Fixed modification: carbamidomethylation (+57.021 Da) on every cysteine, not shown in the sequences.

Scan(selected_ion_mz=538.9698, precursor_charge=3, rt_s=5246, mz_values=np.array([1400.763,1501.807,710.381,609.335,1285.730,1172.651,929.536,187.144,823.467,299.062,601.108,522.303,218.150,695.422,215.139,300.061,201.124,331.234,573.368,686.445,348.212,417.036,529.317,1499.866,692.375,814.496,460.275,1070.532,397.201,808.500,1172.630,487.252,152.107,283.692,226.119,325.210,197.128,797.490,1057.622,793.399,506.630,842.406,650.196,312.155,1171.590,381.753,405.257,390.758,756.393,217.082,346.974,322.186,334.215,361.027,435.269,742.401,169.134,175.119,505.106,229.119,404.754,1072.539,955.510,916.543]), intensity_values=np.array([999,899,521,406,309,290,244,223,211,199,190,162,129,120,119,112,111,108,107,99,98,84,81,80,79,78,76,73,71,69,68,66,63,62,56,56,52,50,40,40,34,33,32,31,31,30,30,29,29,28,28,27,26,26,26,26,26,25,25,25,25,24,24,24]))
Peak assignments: {"y2 +AK": 218.150, "y3 +I": 331.234, "y4 +E": 460.275, "y6 +LL": 686.445, "y7 +Q": 814.496, "y8 +D": 929.536, "y9 +K": 1057.622, "y9²⁺": 529.317, "y10 +D": 1172.651, "y11 +L": 1285.730, "y12 +D": 1400.763, "y13 +T": 1501.807, "b2 +LT": 215.139, "y2-NH3": 201.124, "y12-NH3²⁺": 692.375, "y13-H2O²⁺": 742.401, "b2-H2O": 197.128, "b3-H2O": 312.155, "a2": 187.144, "internal TD": 217.082, "internal DL": 229.119}
Candidates, best first:
- LTDLDKDQLLEIAK: 0.99
Modifications: none; Chemical formula: C71H123N17O25; Monoisotopic mass: 1613.8876 Da; Precursor error: -0.0 ppm; Share of listed intensity explained: 53%; Bond coverage: 11 of 13; Observed mass: 1613.888 Da; Residues whose order the peaks leave open: A13-K14

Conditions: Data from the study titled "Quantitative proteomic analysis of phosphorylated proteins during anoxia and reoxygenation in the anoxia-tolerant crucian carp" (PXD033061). The sample originates from Carassius carassius. Peptides were produced with trypsin as the protease. Measured on Q Exactive.